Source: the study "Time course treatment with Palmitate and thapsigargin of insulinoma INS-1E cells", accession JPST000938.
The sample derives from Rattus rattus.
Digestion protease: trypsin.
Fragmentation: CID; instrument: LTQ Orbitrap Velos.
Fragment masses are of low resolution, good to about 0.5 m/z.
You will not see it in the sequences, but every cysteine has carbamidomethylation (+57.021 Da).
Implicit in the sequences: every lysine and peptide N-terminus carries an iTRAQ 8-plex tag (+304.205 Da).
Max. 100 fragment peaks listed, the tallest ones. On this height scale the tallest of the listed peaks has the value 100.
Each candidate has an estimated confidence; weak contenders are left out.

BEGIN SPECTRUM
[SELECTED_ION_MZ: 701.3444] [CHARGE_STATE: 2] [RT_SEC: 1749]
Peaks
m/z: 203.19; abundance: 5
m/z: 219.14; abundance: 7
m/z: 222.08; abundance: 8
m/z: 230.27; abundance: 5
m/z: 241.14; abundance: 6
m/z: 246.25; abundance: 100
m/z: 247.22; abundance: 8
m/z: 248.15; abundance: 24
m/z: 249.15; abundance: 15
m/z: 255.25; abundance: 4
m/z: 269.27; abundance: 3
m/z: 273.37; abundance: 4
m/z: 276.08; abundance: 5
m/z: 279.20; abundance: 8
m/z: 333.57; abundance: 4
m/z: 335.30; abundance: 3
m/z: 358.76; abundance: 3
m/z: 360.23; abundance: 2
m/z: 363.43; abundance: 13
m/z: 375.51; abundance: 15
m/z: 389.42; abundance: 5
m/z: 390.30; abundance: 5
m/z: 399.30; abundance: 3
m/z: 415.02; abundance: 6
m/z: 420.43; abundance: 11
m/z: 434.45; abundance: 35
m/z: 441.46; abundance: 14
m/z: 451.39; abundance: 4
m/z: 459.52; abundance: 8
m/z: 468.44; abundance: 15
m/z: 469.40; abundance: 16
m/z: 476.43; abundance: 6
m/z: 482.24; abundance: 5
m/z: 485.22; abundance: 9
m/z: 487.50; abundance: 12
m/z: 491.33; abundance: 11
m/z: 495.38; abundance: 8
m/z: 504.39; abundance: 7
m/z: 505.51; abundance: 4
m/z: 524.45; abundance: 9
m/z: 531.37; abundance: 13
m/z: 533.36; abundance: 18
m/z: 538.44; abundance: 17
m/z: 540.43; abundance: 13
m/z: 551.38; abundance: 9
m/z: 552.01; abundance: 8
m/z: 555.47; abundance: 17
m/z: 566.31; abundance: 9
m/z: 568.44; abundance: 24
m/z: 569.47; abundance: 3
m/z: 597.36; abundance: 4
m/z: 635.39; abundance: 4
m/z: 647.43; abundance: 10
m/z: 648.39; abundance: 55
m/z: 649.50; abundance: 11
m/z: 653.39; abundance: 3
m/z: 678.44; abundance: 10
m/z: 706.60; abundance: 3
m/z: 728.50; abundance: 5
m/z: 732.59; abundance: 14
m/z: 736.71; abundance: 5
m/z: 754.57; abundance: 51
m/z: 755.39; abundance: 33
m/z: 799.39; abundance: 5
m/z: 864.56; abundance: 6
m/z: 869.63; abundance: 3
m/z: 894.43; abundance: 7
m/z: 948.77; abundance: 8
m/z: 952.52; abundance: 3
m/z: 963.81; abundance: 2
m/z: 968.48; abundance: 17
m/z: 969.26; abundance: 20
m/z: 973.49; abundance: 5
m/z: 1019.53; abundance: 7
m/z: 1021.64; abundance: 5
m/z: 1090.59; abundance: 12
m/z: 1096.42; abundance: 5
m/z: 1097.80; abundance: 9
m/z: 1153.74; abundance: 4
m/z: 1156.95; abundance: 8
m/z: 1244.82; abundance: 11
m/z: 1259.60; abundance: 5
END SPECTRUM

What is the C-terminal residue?
The residue is arginine (R).

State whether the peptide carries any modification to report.
No modification to report.

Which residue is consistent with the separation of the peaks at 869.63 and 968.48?
The match is valine (V): gap 98.85, residue mass 99.07.

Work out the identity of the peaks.
246.25 y2 | 375.51 y3 | 538.44 y4 | 754.57 y6 | 869.63 y7 | 968.48 y8 | 434.45 b1 | 533.36 b2 | 648.39 b3 | 864.56 b5 | 649.50 b3 iso1

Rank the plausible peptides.
EVDSEYEAR (high)

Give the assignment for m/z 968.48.
m/z 968.48: y8, the last 8 residues (VDSEYEAR), charge 1+.